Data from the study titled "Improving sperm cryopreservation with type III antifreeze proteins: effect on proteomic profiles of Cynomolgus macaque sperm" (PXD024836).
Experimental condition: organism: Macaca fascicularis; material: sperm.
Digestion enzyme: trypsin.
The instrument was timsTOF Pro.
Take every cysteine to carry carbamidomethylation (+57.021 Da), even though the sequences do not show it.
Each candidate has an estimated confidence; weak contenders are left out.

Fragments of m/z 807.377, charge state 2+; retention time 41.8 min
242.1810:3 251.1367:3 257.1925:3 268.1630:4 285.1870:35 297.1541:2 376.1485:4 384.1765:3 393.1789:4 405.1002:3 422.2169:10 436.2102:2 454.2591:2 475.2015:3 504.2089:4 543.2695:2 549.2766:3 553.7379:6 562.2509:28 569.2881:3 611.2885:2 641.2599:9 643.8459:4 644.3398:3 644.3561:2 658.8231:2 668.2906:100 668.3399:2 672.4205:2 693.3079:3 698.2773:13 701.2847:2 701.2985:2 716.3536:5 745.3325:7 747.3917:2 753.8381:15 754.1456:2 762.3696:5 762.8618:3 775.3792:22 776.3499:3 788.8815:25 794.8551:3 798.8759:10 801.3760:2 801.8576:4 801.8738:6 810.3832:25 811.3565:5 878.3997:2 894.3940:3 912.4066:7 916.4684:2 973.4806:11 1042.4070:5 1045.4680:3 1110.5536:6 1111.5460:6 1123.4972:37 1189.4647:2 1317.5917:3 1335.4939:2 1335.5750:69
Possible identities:
1) M[Oxidation]DLQHGSLFFSTSK	90%
Molecular formula: C71H108N18O23S
Calculated monoisotopic mass: 1612.7555 Da
Matched intensity: 18%
Cleavages seen: 7 of 13
Termini: one end was not made by the enzyme
Assignments: 376.1485 is b3, 422.2169 is y4, 504.2089 is b4, 569.2881 is y5, 611.2885 is y11-17(2+), 641.2599 is b5, 698.2773 is b6, 716.3536 is y6, 775.3792 is prec-64(2+), 798.8759 is prec-17(2+), 916.4684 is y8, 973.4806 is y9, 1045.4680 is b9, 1110.5536 is y10